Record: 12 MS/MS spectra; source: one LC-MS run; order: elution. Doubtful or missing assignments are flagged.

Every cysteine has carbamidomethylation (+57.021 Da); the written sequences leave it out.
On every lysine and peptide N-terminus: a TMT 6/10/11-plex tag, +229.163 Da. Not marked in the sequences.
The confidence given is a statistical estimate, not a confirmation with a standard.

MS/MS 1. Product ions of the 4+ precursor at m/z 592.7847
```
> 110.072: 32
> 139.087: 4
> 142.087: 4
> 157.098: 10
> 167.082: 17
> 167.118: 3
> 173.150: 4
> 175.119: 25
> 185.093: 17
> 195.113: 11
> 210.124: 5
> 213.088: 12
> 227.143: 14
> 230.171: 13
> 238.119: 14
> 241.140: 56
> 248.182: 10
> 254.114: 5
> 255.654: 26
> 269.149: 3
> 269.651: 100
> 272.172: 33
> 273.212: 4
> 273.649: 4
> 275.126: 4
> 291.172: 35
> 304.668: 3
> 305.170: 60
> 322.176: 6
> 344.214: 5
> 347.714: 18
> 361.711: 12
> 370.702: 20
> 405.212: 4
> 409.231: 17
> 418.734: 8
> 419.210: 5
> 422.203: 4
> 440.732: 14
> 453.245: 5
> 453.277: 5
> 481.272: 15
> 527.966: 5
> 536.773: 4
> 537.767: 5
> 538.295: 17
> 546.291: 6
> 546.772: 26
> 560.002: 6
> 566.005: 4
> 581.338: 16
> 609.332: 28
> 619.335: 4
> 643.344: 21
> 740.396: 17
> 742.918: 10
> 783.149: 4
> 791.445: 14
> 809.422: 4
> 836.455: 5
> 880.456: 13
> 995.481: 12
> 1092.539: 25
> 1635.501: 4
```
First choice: GGHGAINSPSAPDAS[Phospho]PPHHPR
Certainty: 99%
Peak identities:
* 175.119 = y1
* 272.172 = y2
* 409.231 = y3
* 546.291 = y4
* 273.649 = y4^2+
* 643.344 = y5
* 322.176 = y5^2+
* 740.396 = y6
* 370.702 = y6^2+
* 344.214 = b2
* 481.272 = b3
* 241.140 = b3^2+
* 538.295 = b4
* 269.651 = b4^2+
* 609.332 = b5
* 305.170 = b5^2+
* 361.711 = b6^2+
* 836.455 = b7
* 418.734 = b7^2+
* 809.422 = y7-H3PO4
* 405.212 = y7-H3PO4^2+
* 880.456 = y8-H3PO4
* 440.732 = y8-H3PO4^2+
* 995.481 = y9-H3PO4
* 1092.539 = y10-H3PO4
* 546.772 = y10-H3PO4^2+
* 453.245 = b8-H2O^2+
* 453.277 = a3
* 581.338 = a5
* 157.098 = int. SP-CO
* 167.082 = int. SP-H2O
* 167.118 = int. PP-CO
* 185.093 = int. SP
* 195.113 = int. PP
* 213.088 = int. PD
* 275.126 = int. HH
* 110.072 = immonium H
* 230.171 = tag ion

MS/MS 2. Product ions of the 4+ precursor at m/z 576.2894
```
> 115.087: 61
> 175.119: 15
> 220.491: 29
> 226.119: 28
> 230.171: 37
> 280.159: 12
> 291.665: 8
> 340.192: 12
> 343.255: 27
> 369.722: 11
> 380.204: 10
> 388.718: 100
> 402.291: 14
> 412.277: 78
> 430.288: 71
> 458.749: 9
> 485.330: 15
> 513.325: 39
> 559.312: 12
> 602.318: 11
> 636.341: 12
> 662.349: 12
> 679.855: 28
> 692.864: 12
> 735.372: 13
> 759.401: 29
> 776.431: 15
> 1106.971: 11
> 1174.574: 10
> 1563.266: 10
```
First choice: LS[Phospho]M[Oxidation]PQSAAVNTTPPHNRR
Certainty: 40%
Alternatives: LSM[Oxidation]PQSAAVNTT[Phospho]PPHNRR, probability 30%; LSM[Oxidation]PQS[Phospho]AAVNTTPPHNRR, probability 15%; LSM[Oxidation]PQSAAVNT[Phospho]TPPHNRR, probability 5%
Peak identities for the leading candidate:
* 175.119 = y1
* 291.665 = y4^2+
* 340.192 = y5^2+
* 776.431 = y6
* 388.718 = y6^2+
* 343.255 = b1
* 662.349 = y5-NH3
* 759.401 = y6-NH3
* 380.204 = y6-NH3^2+
* 412.277 = b2-H3PO4
* 559.312 = b3-H3PO4
* 226.119 = int. PQ
* 602.318 = int. PPHNR
* 230.171 = tag ion

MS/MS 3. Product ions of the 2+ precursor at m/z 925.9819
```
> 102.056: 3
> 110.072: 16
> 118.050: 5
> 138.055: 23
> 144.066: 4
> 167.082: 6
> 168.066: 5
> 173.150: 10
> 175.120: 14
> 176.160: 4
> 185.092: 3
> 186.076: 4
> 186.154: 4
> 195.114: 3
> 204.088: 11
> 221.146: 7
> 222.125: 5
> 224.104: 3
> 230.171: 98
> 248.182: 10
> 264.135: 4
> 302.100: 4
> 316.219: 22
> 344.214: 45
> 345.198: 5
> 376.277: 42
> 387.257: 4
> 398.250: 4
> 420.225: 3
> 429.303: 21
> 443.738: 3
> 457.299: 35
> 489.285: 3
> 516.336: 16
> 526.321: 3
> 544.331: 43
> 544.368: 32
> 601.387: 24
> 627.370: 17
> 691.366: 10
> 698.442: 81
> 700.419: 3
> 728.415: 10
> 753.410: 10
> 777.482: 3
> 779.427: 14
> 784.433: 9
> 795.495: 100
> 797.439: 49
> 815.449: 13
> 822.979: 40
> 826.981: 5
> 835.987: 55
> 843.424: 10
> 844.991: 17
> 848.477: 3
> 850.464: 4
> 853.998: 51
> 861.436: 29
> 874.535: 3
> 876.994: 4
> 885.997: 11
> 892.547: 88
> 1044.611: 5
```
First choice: NLSM[Oxidation]TS[Phospho]PPPGPAK
Certainty: 80%
Alternatives: NLSM[Oxidation]T[Phospho]SPPPGPAK, probability 15%
Peak identities for the leading candidate:
* 376.277 = y1
* 544.368 = y3
* 601.387 = y4
* 698.442 = y5
* 795.495 = y6
* 398.250 = y6^2+
* 892.547 = y7
* 344.214 = b1
* 457.299 = b2
* 544.331 = b3
* 691.366 = b4
* 526.321 = b3-H2O
* 627.370 = b4-CH4SO
* 728.415 = b5-CH4SO
* 861.436 = b6-H3PO4
* 316.219 = a1
* 429.303 = a2
* 516.336 = a3
* 876.994 = parent-H3PO4^2+
* 195.114 = int. PP
* 420.225 = int. PPGPA
* 230.171 = tag ion

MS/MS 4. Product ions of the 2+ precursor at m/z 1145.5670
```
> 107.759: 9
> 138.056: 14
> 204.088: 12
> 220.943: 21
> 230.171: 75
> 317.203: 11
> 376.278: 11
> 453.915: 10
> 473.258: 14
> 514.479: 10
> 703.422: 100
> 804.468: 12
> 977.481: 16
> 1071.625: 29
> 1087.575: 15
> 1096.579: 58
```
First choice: SSS[Phospho]SSSSGVGSPAVTPTEK
Certainty: 30%
Alternatives: SS[Phospho]SSSSSGVGSPAVTPTEK, probability 15%; SSSSSS[Phospho]SGVGSPAVTPTEK, probability 10%; SSSSS[Phospho]SSGVGSPAVTPTEK, probability 10%
Peak identities for the leading candidate:
* 376.278 = y1
* 703.422 = y4
* 804.468 = y5
* 1071.625 = y8
* 317.203 = b1
* 473.258 = b3-H3PO4
* 977.481 = b9-H3PO4
* 1096.579 = parent-H3PO4^2+
* 230.171 = tag ion

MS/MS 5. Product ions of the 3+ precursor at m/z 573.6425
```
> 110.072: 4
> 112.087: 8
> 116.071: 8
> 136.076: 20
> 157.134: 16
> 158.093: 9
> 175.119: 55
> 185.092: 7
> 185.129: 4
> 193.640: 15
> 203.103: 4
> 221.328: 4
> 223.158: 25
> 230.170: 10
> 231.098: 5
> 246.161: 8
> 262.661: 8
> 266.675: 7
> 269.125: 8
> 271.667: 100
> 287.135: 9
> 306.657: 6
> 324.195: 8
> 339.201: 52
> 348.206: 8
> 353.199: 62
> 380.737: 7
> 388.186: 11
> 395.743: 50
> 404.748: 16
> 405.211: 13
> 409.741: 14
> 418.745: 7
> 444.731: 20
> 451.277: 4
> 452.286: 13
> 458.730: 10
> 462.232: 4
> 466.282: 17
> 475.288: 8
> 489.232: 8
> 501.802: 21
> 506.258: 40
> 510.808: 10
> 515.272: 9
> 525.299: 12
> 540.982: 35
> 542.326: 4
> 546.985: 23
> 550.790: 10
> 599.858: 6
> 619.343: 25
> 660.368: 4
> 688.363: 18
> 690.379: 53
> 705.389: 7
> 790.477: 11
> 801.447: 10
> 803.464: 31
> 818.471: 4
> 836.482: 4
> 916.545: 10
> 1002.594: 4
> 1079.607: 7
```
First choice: RSS[Phospho]YLLAITTER
Certainty: 85%
Alternatives: RS[Phospho]SYLLAITTER, probability 15%
Peak identities for the leading candidate:
* 175.119 = y1
* 405.211 = y3
* 506.258 = y4
* 619.343 = y5
* 690.379 = y6
* 803.464 = y7
* 916.545 = y8
* 1079.607 = y9
* 193.640 = b1^2+
* 458.730 = b5^2+
* 515.272 = b6^2+
* 550.790 = b7^2+
* 158.093 = y1-NH3
* 287.135 = y2-NH3
* 388.186 = y3-NH3
* 489.232 = y4-NH3
* 542.326 = b3-H3PO4
* 271.667 = b3-H3PO4^2+
* 705.389 = b4-H3PO4
* 353.199 = b4-H3PO4^2+
* 818.471 = b5-H3PO4
* 409.741 = b5-H3PO4^2+
* 466.282 = b6-H3PO4^2+
* 1002.594 = b7-H3PO4
* 501.802 = b7-H3PO4^2+
* 540.982 = parent-H3PO4^3+
* 157.134 = int. LA-CO
* 185.092 = int. TT-H2O
* 185.129 = int. LA
* 203.103 = int. TT
* 231.098 = int. TE
* 112.087 = immonium R-NH3
* 136.076 = immonium Y
* 230.170 = tag ion

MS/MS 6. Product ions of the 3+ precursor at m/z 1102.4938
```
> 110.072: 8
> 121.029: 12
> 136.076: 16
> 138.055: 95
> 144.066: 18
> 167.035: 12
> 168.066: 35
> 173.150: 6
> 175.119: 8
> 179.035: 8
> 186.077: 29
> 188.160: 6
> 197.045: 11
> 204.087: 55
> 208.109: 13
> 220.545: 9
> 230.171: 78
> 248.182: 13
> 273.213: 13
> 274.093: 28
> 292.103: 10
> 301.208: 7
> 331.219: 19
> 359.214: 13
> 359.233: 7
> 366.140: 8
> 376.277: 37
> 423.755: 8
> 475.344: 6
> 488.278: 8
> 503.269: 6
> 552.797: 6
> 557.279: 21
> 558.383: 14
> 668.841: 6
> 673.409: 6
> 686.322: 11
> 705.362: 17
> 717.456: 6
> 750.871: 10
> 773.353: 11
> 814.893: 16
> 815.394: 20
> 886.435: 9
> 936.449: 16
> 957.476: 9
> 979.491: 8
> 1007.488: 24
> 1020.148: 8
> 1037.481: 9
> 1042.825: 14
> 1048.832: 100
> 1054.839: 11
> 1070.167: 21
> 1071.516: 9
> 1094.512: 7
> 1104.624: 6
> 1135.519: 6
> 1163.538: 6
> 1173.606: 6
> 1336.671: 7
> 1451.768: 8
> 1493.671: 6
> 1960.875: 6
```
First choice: EM[Oxidation]DESLANLSEDEYYS[Phospho]EEERNAK
Certainty: 90%
Peak identities:
* 376.277 = y1
* 717.456 = y4
* 359.233 = y4^2+
* 423.755 = y5^2+
* 488.278 = y6^2+
* 552.797 = y7^2+
* 359.214 = b1
* 1135.519 = b8
* 1173.606 = y8-H3PO4
* 1336.671 = y9-H3PO4
* 668.841 = y9-H3PO4^2+
* 814.893 = y11-H3PO4^2+
* 557.279 = b3-CH4SO
* 686.322 = b4-CH4SO
* 773.353 = b5-CH4SO
* 886.435 = b6-CH4SO
* 957.476 = b7-CH4SO
* 1071.516 = b8-CH4SO
* 331.219 = a1
* 136.076 = immonium Y
* 230.171 = tag ion
* 815.394 = y11-H3PO4^2+ iso1

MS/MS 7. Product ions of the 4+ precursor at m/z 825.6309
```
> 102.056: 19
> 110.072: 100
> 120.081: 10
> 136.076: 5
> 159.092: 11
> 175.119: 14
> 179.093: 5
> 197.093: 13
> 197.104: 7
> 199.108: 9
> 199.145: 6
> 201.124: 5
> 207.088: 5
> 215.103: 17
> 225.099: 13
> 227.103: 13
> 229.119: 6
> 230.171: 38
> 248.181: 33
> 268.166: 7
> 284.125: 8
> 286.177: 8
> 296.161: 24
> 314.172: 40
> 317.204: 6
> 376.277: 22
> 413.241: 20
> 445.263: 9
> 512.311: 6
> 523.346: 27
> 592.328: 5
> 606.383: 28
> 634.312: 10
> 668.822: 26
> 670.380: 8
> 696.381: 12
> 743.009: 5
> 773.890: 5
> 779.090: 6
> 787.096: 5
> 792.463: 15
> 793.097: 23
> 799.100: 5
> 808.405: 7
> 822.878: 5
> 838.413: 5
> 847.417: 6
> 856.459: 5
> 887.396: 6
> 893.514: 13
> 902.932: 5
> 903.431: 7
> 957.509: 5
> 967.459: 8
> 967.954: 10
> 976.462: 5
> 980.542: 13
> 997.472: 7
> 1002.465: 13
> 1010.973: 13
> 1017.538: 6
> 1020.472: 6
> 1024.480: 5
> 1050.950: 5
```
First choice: SQFSESESRS[Phospho]PLEEESHSTWM[Oxidation]FK
Certainty: 95%
Peak identities:
* 376.277 = y1
* 523.346 = y2
* 670.380 = y3
* 856.459 = y4
* 957.509 = y5
* 317.204 = b1
* 445.263 = b2
* 592.328 = b3
* 808.405 = b5
* 1024.480 = b7
* 634.312 = b9^2+
* 822.878 = b12^2+
* 887.396 = b13^2+
* 606.383 = y3-CH4SO
* 792.463 = y4-CH4SO
* 893.514 = y5-CH4SO
* 980.542 = y6-CH4SO
* 967.954 = y14-H3PO4^2+
* 668.822 = b10-H3PO4^2+
* 773.890 = b12-H3PO4^2+
* 838.413 = b13-H3PO4^2+
* 902.932 = b14-H3PO4^2+
* 967.459 = b15-H3PO4^2+
* 1010.973 = b16-H3PO4^2+
* 1050.950 = b16-H2O^2+
* 102.056 = immonium E
* 110.072 = immonium H
* 120.081 = immonium F
* 159.092 = immonium W
* 230.171 = tag ion
* 903.431 = b14-H3PO4^2+ iso1

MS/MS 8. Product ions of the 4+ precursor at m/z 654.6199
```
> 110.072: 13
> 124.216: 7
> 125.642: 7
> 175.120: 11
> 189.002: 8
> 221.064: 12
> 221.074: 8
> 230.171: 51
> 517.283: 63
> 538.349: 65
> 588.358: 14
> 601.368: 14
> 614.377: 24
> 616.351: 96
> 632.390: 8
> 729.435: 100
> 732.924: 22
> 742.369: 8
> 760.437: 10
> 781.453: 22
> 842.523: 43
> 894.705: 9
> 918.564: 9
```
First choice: GTEVIIITTDTS[Phospho]PSGTKK
Certainty: 35%
Alternatives: GTEVIIIT[Phospho]TDTSPSGTKK, probability 30%; GTEVIIITT[Phospho]DTSPSGTKK, probability 20%; GTEVIIITTDT[Phospho]SPSGTKK, probability 5%
Peak identities for the leading candidate:
* 538.349 = y6^2+
* 517.283 = b3
* 616.351 = b4
* 729.435 = b5
* 842.523 = b6
* 588.358 = a4
* 230.171 = tag ion

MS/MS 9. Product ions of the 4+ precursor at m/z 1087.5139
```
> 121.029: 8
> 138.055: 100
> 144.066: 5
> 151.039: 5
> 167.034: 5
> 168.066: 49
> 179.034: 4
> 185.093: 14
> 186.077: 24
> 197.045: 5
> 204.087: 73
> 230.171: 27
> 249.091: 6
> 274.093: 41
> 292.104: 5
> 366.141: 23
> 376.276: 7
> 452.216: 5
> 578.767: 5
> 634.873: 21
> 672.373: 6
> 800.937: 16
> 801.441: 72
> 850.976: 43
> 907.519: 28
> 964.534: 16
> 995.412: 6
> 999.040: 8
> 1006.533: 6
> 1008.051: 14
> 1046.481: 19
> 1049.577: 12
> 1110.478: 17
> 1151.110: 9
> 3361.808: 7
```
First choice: VGGAKPAGGDFGEVLNSTANATSTM[Oxidation]TTEPPPEQM[Oxidation]TES[Phospho]P
Certainty: 25%
Alternatives: VGGAKPAGGDFGEVLNST[Phospho]ANATSTM[Oxidation]TTEPPPEQM[Oxidation]TESP, probability 5%; VGGAKPAGGDFGEVLNSTANATS[Phospho]TM[Oxidation]TTEPPPEQM[Oxidation]TESP, probability 5%
Peak identities for the leading candidate:
* 634.873 = b10^2+
* 801.441 = b13^2+
* 850.976 = b14^2+
* 907.519 = b15^2+
* 964.534 = b16^2+
* 1008.051 = b17^2+
* 1151.110 = b20^2+
* 185.093 = y2-H3PO4
* 1110.478 = y10-H3PO4
* 999.040 = b17-H2O^2+
* 1049.577 = b18-H2O^2+
* 452.216 = int. PPEQ
* 230.171 = tag ion

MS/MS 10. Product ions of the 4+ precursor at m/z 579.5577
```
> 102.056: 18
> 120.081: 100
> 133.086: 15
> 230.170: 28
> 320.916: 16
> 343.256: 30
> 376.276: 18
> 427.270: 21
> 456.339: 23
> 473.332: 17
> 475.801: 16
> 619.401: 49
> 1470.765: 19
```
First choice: LIYFEDEQPPTLS[Phospho]PK
Certainty: 70%
Alternatives: LIYFEDEQPPT[Phospho]LSPK, probability 25%
Peak identities for the leading candidate:
* 376.276 = y1
* 473.332 = y2
* 343.256 = b1
* 456.339 = b2
* 619.401 = b3
* 427.270 = y6-H3PO4^2+
* 475.801 = y7-H3PO4^2+
* 102.056 = immonium E
* 120.081 = immonium F
* 230.170 = tag ion

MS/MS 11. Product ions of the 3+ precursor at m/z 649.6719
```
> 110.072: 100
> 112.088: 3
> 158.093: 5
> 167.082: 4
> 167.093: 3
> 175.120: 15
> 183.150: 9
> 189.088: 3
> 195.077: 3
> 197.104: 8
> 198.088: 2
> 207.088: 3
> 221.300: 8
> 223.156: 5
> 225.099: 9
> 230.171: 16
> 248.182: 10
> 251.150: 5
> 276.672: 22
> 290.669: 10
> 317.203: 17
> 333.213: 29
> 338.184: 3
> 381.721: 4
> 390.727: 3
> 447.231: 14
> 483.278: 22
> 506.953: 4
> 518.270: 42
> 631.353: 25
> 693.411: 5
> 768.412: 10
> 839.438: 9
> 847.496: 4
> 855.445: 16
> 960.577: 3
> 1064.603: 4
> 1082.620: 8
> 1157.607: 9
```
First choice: SPS[Phospho]PISTLSHLAGSAGR
Certainty: 95%
Peak identities:
* 175.120 = y1
* 447.231 = y5
* 518.270 = y6
* 631.353 = y7
* 768.412 = y8
* 855.445 = y9
* 317.203 = b1
* 158.093 = y1-NH3
* 483.278 = b3-H3PO4
* 693.411 = b5-H3PO4
* 189.088 = int. ST
* 197.104 = int. SH-CO
* 207.088 = int. SH-H2O
* 223.156 = int. HL-CO
* 225.099 = int. SH
* 251.150 = int. HL
* 338.184 = int. LSH
* 110.072 = immonium H
* 112.088 = immonium R-NH3
* 230.171 = tag ion

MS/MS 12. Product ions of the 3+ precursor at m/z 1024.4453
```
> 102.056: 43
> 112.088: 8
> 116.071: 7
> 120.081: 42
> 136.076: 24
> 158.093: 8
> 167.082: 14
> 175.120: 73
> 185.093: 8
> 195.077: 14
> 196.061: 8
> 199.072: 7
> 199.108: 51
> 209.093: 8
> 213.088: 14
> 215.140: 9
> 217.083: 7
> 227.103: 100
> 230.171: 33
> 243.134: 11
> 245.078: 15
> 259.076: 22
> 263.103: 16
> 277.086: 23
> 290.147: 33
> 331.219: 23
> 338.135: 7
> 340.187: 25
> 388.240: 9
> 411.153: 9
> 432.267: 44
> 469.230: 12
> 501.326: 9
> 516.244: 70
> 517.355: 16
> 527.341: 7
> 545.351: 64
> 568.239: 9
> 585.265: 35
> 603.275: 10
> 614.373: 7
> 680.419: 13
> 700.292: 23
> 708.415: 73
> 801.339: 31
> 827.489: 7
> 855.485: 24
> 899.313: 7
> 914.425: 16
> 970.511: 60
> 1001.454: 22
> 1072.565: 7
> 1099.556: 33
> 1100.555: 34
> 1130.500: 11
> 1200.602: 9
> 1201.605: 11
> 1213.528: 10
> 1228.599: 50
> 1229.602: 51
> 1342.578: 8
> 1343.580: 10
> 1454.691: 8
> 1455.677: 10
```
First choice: TTLYFDEEPELEM[Oxidation]ESLTDS[Phospho]PEDR
Certainty: 99%
Peak identities:
* 175.120 = y1
* 290.147 = y2
* 516.244 = y4
* 899.313 = y7
* 331.219 = b1
* 432.267 = b2
* 545.351 = b3
* 708.415 = b4
* 855.485 = b5
* 970.511 = b6
* 1099.556 = b7
* 1228.599 = b8
* 1454.691 = b10
* 158.093 = y1-NH3
* 585.265 = y5-H3PO4
* 700.292 = y6-H3PO4
* 801.339 = y7-H3PO4
* 914.425 = y8-H3PO4
* 1001.454 = y9-H3PO4
* 1130.500 = y10-H3PO4
* 527.341 = b3-H2O
* 517.355 = a3
* 680.419 = a4
* 827.489 = a5
* 1200.602 = a8
* 199.072 = int. ES-H2O
* 199.108 = int. EP-CO
* 209.093 = int. EP-H2O
* 215.140 = int. TL
* 217.083 = int. ES
* 227.103 = int. EP
* 243.134 = int. EL
* 245.078 = int. DE
* 259.076 = int. EM[Oxidation]-H2O
* 263.103 = int. FD
* 277.086 = int. EM[Oxidation]
* 340.187 = int. PEL
* 469.230 = int. EPEL
* 102.056 = immonium E
* 112.088 = immonium R-NH3
* 120.081 = immonium F
* 136.076 = immonium Y
* 230.171 = tag ion
* 1100.555 = b7 iso1
* 1201.605 = a8 iso1
* 1229.602 = b8 iso1

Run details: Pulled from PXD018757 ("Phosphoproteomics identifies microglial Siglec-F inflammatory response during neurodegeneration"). The biological material was derived from Mus musculus. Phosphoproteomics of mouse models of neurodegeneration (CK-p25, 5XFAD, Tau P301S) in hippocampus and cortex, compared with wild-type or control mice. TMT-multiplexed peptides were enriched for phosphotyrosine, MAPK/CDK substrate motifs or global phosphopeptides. The sample: method: TMT labelled, phosphopeptide enrichment, LC-MS/MS. The protein sample was treated with trypsin for digestion. Fragmented using HCD.